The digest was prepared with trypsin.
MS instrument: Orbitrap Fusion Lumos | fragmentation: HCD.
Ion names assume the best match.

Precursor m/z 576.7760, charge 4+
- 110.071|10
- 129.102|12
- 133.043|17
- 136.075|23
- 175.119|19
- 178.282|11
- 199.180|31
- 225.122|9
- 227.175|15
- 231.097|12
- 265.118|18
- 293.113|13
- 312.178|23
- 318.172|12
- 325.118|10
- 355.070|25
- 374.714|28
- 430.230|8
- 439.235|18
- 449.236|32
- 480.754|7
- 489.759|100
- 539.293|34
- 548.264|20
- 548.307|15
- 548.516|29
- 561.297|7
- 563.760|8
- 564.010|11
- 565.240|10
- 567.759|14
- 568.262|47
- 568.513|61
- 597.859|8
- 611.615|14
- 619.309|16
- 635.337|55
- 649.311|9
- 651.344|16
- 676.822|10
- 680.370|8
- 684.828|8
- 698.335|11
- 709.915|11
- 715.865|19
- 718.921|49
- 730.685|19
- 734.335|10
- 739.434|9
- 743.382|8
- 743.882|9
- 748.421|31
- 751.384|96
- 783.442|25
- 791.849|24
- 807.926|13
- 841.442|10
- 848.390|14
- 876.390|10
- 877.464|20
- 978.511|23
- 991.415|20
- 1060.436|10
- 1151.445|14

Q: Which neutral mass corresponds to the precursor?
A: 2303.075 Da, where the mass equals 4 times (m/z − 1.00728).

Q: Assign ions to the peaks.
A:
  175.119 y1
  312.178 y2
  449.236 y3
  225.122 y3^2+
  548.307 y4
  635.337 y5
  318.172 y5^2+
  748.421 y6
  374.714 y6^2+
  877.464 y7
  439.235 y7^2+
  978.511 y8
  489.759 y8^2+
  539.293 y9^2+
  619.309 y10^2+
  676.822 y11^2+
  734.335 y12^2+
  791.849 y13^2+
  848.390 y14^2+
  611.615 y15^3+
  649.311 y16^3+
  698.335 y17^3+
  730.685 y18^3+
  548.264 y18^4+
  430.230 y7-H2O^2+
  480.754 y8-H2O^2+
  231.097 internal TE
  110.071 imm. H
  133.043 imm. C(cam)
  548.516 y18^4+ isotope

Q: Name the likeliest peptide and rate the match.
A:
1) NPFIHLDDDC(+57.02)VTELSVHHR (secure)